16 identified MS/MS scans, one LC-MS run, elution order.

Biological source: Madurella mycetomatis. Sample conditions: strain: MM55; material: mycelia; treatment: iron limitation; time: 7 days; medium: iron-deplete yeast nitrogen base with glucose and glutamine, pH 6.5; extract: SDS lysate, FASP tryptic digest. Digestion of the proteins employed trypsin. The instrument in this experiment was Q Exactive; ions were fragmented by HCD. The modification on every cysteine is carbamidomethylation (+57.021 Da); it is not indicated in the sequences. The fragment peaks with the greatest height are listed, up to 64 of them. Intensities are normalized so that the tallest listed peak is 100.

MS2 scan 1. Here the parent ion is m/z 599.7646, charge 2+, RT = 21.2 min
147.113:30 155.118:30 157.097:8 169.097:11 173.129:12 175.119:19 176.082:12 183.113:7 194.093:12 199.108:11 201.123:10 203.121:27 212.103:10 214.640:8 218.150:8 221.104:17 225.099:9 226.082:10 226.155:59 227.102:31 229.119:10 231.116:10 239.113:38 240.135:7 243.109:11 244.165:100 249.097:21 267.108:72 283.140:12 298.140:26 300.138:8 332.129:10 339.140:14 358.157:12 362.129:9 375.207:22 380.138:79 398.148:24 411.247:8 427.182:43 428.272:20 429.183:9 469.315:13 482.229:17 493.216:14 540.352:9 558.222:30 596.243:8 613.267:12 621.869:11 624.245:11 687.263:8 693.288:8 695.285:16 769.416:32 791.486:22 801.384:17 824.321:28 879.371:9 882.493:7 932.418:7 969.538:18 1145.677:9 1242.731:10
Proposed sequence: HEMPEAEMPK [firm, 99%]
Annotation: y1 (147.113) | y2-H2O (226.155) | a2 (239.113) | y2 (244.165) | b2-H2O (249.097) | b2 (267.108) | internal-PEA (298.140) | internal-AEM (332.129) | b6-H2O(2+) (339.140) | y3 (375.207) | b3-H2O (380.138) | b3 (398.148) | internal-PEAE (427.182) | internal-MPEA (429.183) | internal-PEAEM (558.222) | b5 (624.245) | b6 (695.285) | y7 (801.384) | b7 (824.321) | y8 (932.418)

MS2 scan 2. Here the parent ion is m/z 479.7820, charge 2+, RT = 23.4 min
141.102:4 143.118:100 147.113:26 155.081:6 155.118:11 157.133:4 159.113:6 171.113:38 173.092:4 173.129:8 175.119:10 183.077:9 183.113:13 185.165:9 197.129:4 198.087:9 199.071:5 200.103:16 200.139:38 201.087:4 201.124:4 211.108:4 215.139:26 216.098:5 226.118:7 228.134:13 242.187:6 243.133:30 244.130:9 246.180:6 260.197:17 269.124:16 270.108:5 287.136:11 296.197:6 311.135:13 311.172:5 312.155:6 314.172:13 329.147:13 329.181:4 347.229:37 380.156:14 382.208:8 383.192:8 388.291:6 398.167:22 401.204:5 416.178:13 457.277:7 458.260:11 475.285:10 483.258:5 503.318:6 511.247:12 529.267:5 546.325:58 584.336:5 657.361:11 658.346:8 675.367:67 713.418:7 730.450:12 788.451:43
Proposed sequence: AVIEAQSIK [firm, 99%]
Annotation: a2 (143.118) | y1 (147.113) | b2 (171.113) | internal-EA-CO (173.092) | internal-SI-CO (173.129) | internal-EA-H2O (183.077) | internal-SI-H2O (183.113) | internal-QS-H2O (198.087) | internal-AQ (200.103) | internal-EA (201.087) | internal-SI (201.124) | internal-IE-CO (215.139) | internal-QS (216.098) | y2-H2O (242.187) | internal-IE (243.133) | y2 (260.197) | internal-AQS-H2O (269.124) | internal-AQS (287.136) | internal-EAQ-H2O (311.135) | internal-IEA (314.172) | internal-EAQ (329.147) | y6-H2O(2+) (329.181) | y3 (347.229) | internal-EAQS (416.178) | y4-H2O (457.277) | y4-NH3 (458.260) | y4 (475.285) | y5 (546.325) | y6-H2O (657.361) | y6-NH3 (658.346) | y6 (675.367) | y7 (788.451)

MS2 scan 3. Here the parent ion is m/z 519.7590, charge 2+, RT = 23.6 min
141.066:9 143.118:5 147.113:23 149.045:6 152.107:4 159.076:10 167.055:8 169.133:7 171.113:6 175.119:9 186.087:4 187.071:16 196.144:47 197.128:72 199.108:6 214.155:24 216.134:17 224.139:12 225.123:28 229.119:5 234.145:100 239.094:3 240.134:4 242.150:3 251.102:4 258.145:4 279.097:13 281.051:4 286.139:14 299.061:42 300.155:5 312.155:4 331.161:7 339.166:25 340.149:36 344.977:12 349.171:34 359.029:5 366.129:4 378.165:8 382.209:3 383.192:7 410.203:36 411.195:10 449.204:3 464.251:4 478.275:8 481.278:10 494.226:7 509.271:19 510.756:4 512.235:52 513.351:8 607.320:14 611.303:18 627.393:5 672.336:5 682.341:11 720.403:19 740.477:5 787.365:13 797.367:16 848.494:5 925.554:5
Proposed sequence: QLDAVYDSK [firm, 99%]
Annotation: internal-AV-CO (143.118) | y1 (147.113) | internal-DA-CO (159.076) | internal-AV (171.113) | internal-DA (187.071) | a2 (214.155) | y2-H2O (216.134) | b2-H2O (224.139) | b2-NH3 (225.123) | internal-LD (229.119) | y2 (234.145) | b2 (242.150) | internal-YD-CO (251.102) | internal-YD (279.097) | internal-DAV (286.139) | internal-LDA (300.155) | y3-H2O (331.161) | b3-H2O (339.166) | b3-NH3 (340.149) | y3 (349.171) | internal-YDS (366.129) | internal-VYD (378.165) | b4-H2O (410.203) | internal-DAVY (449.204) | y4-H2O (494.226) | b5-H2O (509.271) | p-H2O(2+) (510.756) | y4 (512.235) | y5 (611.303) | b6-H2O (672.336) | y6 (682.341) | b7-H2O (787.365) | y7 (797.367)

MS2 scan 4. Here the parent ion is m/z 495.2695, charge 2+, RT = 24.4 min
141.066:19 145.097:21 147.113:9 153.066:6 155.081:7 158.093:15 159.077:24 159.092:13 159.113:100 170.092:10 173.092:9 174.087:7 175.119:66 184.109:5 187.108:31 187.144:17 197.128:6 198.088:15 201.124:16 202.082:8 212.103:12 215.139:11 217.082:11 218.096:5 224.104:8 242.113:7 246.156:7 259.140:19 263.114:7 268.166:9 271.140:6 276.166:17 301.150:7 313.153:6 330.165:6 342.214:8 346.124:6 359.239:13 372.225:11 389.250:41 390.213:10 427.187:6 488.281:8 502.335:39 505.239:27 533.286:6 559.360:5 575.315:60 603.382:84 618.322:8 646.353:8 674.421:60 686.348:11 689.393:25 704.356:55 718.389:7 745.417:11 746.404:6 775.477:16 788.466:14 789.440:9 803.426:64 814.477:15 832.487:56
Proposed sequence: SVVESELAR [good, 90%]
Annotation: y1-NH3 (158.093) | a2 (159.113) | y1 (175.119) | b2 (187.108) | y2 (246.156) | b3-H2O (268.166) | internal-SEL (330.165) | y3-NH3 (342.214) | internal-ESE (346.124) | y3 (359.239) | y4 (488.281) | y5 (575.315) | y6-H2O (686.348) | y6 (704.356) | y7 (803.426)

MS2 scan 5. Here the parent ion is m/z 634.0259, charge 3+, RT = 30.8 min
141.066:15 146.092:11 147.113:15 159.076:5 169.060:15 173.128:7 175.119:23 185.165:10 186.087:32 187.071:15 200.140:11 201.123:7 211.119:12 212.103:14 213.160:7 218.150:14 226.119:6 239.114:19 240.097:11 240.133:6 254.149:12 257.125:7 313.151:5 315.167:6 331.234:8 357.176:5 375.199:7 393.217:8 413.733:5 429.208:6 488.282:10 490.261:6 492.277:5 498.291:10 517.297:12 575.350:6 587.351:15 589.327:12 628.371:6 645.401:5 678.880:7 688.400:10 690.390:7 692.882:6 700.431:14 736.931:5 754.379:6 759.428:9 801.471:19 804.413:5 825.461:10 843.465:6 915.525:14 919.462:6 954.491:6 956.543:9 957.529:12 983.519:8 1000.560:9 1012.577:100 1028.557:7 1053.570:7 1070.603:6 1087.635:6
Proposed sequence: ANLEVRPTFINKGEIAK [firm, 99%]
Annotation: y1 (147.113) | b2-NH3 (169.060) | b2 (186.087) | y2-H2O (200.140) | y2-NH3 (201.123) | y2 (218.150) | internal-KGE (315.167) | y3 (331.234) | internal-NLE (357.176) | internal-NKGE (429.208) | y5 (517.297) | y6-NH3 (628.371) | y6 (645.401) | y12-NH3(2+) (678.880) | y13(2+) (736.931) | y7 (759.428) | a9 (1000.560) | b9 (1028.557)
Apparently also in the isolation window: QQPNTLVLAER [z=2] - y1 (175.119) | b2 (257.125) | y3 (375.199) | y4 (488.282) | y5 (587.351) | y6 (700.431) | y8 (915.525) | y9 (1012.577)

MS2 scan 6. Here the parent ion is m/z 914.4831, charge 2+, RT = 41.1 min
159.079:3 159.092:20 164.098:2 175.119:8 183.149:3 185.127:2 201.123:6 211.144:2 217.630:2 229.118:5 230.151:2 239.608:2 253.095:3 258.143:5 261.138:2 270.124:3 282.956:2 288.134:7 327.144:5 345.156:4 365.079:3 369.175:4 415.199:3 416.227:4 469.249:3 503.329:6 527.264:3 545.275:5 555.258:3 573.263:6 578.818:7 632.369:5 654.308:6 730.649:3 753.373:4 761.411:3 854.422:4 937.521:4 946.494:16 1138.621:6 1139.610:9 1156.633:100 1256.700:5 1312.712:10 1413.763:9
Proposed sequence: VEWTGVPIGQEEVTKR [firm, 99%]
Annotation: W immonium (159.092) | y1 (175.119) | internal-PI-CO (183.149) | a2 (201.123) | internal-PI (211.144) | b2 (229.118) | internal-TK (230.151) | internal-TGV (258.143) | internal-WT-H2O (270.124) | internal-WT (288.134) | internal-WTG-H2O (327.144) | internal-WTG (345.156) | b3 (415.199) | y4 (503.329) | b5-H2O (555.258) | b5 (573.263) | y10(2+) (578.818) | y5 (632.369) | internal-PIGQEE (654.308) | y6 (761.411) | y8 (946.494) | y10-H2O (1138.621) | y10-NH3 (1139.610) | y10 (1156.633) | y12 (1312.712) | y13 (1413.763)

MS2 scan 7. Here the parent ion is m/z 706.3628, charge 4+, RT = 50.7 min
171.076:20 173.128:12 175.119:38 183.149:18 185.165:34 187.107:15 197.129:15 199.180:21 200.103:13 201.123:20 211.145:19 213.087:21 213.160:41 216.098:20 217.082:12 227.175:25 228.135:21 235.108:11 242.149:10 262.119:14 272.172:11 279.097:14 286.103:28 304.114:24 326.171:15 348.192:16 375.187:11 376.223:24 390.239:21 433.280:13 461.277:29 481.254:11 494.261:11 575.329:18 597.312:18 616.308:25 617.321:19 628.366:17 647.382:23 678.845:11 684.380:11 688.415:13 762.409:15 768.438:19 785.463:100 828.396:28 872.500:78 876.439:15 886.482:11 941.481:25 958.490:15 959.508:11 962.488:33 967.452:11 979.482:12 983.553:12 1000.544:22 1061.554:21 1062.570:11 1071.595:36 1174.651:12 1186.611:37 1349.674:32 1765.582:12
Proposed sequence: QGGVKYPDLISTDVYDAQSPLNTGKR [good, 90%]
Annotation: internal-IS-CO (173.128) | y1 (175.119) | internal-PL-CO (183.149) | internal-LI-CO (199.180) | internal-AQ (200.103) | internal-IS (201.123) | internal-PL (211.145) | internal-PD (213.087) | internal-QS (216.098) | internal-TD (217.082) | internal-LI (227.175) | internal-LN (228.135) | internal-YD (279.097) | internal-STD-H2O (286.103) | internal-STD (304.114) | internal-PDL (326.171) | y4 (461.277) | y5 (575.329) | b6-NH3 (616.308) | b13-H2O(2+) (678.845) | y6 (688.415) | y7-NH3 (768.438) | y7 (785.463) | b8-NH3 (828.396) | y8 (872.500) | b16(2+) (876.439) | b9-NH3 (941.481) | b9 (958.490) | b18-NH3(2+) (967.452) | y9 (1000.544) | b10 (1071.595) | y11 (1186.611) | y12 (1349.674)

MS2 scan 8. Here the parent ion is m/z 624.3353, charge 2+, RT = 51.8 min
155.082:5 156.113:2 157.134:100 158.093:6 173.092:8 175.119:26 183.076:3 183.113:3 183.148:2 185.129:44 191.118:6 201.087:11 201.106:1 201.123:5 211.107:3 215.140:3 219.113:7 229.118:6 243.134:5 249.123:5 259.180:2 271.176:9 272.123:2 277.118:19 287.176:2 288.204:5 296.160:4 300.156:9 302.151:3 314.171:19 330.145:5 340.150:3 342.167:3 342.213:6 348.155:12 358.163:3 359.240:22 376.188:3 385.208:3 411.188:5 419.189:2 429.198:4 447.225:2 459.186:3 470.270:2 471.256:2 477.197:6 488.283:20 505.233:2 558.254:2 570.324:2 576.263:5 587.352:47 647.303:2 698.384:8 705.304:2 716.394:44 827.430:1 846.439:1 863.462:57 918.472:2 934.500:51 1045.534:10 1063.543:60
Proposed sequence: AIEAFEVEAIR [firm, 99%]
Annotation: a2 (157.134) | y1-NH3 (158.093) | internal-EA-CO (173.092) | y1 (175.119) | internal-EA-H2O (183.076) | b2 (185.129) | internal-AF-CO (191.118) | internal-EA (201.087) | internal-EV-CO (201.123) | internal-EV-H2O (211.107) | internal-IE-CO (215.140) | internal-AF (219.113) | internal-EV (229.118) | internal-IE (243.134) | internal-FE-CO (249.123) | y2-NH3 (271.176) | internal-FE (277.118) | y2 (288.204) | b3-H2O (296.160) | internal-VEA (300.156) | b3 (314.171) | internal-EAF-H2O (330.145) | internal-EVE-H2O (340.150) | y3-NH3 (342.213) | internal-EAF (348.155) | internal-EVE (358.163) | y3 (359.240) | internal-FEV (376.188) | b4 (385.208) | internal-EVEA (429.198) | internal-AFEV (447.225) | y4-H2O (470.270) | y4-NH3 (471.256) | internal-EAFE (477.197) | y4 (488.283) | internal-FEVE (505.233) | y5-NH3 (570.324) | y5 (587.352) | y6-H2O (698.384) | y6 (716.394) | y7-NH3 (846.439) | y7 (863.462) | y8 (934.500) | y9-H2O (1045.534) | y9 (1063.543)

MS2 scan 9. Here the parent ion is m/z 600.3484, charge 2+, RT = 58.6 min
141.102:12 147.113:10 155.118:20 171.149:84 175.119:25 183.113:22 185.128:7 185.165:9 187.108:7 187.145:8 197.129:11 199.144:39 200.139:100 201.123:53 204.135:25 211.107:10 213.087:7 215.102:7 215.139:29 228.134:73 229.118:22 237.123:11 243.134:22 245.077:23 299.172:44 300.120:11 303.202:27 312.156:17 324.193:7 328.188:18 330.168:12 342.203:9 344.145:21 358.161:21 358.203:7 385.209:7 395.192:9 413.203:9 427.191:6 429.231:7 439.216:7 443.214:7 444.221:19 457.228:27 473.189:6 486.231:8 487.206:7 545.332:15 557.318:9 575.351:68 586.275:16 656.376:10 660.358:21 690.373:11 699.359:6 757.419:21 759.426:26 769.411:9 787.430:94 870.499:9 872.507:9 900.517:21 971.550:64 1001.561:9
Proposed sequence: VVELVDEIVGK [firm, 99%]
Annotation: y1 (147.113) | a2 (171.149) | y2-NH3 (187.108) | b2 (199.144) | y2 (204.135) | y3 (303.202) | internal-VEL-H2O (324.193) | b3 (328.188) | internal-VEL (342.203) | internal-VDE (344.145) | internal-DEI (358.161) | internal-ELVD (457.228) | y5 (545.332) | y6 (660.358) | y7 (759.426) | y8 (872.507) | y9 (1001.561)

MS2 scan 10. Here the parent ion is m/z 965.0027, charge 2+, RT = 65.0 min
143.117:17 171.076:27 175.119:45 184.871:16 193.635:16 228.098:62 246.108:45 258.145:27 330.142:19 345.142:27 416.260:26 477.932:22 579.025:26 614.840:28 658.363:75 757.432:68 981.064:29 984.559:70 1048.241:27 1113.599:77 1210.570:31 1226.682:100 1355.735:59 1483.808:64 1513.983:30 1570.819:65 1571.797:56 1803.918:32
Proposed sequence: TSGLSGAELENIVNQAAVR [firm, 99%]
Annotation: b2-H2O (171.076) | y1 (175.119) | b3-H2O (228.098) | b3 (246.108) | internal-SGL (258.145) | internal-SGAE (345.142) | y4 (416.260) | y6 (658.363) | y7 (757.432) | y9 (984.559) | y10 (1113.599) | y11 (1226.682) | y12 (1355.735) | y15 (1570.819)

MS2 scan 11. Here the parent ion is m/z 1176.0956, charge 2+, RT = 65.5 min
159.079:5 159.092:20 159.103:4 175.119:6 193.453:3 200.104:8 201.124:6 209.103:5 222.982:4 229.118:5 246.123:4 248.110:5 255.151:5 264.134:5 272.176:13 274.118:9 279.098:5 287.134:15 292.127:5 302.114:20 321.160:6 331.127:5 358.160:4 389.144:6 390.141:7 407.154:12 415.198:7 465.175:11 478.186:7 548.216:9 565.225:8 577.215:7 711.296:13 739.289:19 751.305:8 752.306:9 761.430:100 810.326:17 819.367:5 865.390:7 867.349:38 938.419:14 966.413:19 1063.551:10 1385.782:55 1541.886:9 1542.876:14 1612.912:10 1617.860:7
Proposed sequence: DLEEDHAGVPLIVSDPVVQYR [good, 90%]
Annotation: y1 (175.119) | a2 (201.124) | internal-HA (209.103) | b2 (229.118) | internal-QY-CO (264.134) | internal-QY (292.127) | y2-NH3 (321.160) | b3 (358.160) | a6 (711.296) | b6 (739.289) | y6 (761.430) | b7 (810.326) | b8 (867.349) | a9 (938.419) | b9 (966.413) | y12 (1385.782) | y15 (1612.912)

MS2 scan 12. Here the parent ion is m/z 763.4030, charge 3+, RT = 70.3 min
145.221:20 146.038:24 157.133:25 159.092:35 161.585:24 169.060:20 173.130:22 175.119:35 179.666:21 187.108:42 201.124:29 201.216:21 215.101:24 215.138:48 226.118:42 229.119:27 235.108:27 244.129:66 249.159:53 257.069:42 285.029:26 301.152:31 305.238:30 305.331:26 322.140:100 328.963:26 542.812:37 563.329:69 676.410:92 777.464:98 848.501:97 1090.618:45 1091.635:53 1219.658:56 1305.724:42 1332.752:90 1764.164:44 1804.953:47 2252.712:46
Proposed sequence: TGYIDYDKLEELATLYRPK [good, 90%]
Annotation: b3 (322.140) | y4 (563.329) | y5 (676.410) | y6 (777.464) | y7 (848.501) | y9 (1090.618) | y10 (1219.658) | y11 (1332.752)

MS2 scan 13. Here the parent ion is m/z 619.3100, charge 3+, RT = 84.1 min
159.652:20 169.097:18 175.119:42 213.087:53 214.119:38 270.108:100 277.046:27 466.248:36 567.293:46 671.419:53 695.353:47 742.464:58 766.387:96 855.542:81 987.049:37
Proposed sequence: VNVDDIFSSLAQTYQR [good, 90%]
Annotation: y1 (175.119) | b2 (214.119) | y3 (466.248) | y4 (567.293) | y5 (695.353) | y6 (766.387)

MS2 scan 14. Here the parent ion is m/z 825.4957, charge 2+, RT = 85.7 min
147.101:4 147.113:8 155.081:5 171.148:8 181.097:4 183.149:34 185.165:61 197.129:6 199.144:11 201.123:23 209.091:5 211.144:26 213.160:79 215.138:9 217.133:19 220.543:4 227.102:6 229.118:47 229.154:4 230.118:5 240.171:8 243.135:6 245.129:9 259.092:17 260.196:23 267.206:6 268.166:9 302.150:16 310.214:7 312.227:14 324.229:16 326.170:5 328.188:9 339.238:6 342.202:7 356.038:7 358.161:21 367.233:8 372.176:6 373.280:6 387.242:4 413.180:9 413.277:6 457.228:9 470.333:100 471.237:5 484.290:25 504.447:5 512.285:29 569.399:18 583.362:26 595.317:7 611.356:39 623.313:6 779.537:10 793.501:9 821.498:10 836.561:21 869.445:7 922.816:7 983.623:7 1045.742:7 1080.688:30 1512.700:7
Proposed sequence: IVVEEPFGPIVPLLK [firm, 99%]
Annotation: y1 (147.113) | a2 (185.165) | b2 (213.160) | y2 (260.196) | internal-GPI (268.166) | internal-PFG (302.150) | internal-PIV (310.214) | b3 (312.227) | internal-PLL (324.229) | internal-VVE (328.188) | internal-VEE (358.161) | internal-GPIV (367.233) | y3 (373.280) | internal-VVEE (457.228) | y4 (470.333) | internal-PFGPI (512.285) | y5 (569.399) | internal-PFGPIV (611.356) | y7 (779.537) | y8 (836.561) | y9 (983.623) | y10 (1080.688)

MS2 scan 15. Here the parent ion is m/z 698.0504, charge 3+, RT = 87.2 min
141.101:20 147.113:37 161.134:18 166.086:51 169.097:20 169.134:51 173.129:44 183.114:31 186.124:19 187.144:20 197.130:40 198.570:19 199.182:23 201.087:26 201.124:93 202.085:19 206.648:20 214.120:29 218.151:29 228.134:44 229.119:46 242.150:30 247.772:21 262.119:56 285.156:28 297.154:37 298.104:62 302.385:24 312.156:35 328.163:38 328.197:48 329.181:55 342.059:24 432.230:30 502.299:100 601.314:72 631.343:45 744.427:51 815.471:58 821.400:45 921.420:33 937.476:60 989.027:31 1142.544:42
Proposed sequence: VNNPAQLAEVLQALEGVQAK [good, 90%]
Annotation: y1 (147.113) | a2 (186.124) | y2-NH3 (201.124) | b2 (214.120) | y2 (218.151) | internal-GVQ (285.156) | internal-PAQ (297.154) | b3 (328.163) | y3-H2O (328.197) | y3-NH3 (329.181) | y5 (502.299) | y6 (631.343) | y7 (744.427) | y8 (815.471) | b9 (937.476)

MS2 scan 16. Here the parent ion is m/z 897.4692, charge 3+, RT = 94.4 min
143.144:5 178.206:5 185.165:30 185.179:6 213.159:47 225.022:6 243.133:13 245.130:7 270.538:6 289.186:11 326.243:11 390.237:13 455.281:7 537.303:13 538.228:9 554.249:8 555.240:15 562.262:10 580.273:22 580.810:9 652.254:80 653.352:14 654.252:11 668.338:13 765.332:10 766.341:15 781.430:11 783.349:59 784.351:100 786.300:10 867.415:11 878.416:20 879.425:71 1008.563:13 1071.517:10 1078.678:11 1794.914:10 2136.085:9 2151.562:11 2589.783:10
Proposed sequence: IVLEPSPFSDNQNLQNLLMFTAAK [good, 90%]
Annotation: a2 (185.165) | b2 (213.159) | y3 (289.186) | b3 (326.243) | y4 (390.237) | b4 (455.281) | y5 (537.303) | y6 (668.338) | y7 (781.430) | y9 (1008.563) | b19-H2O (2136.085)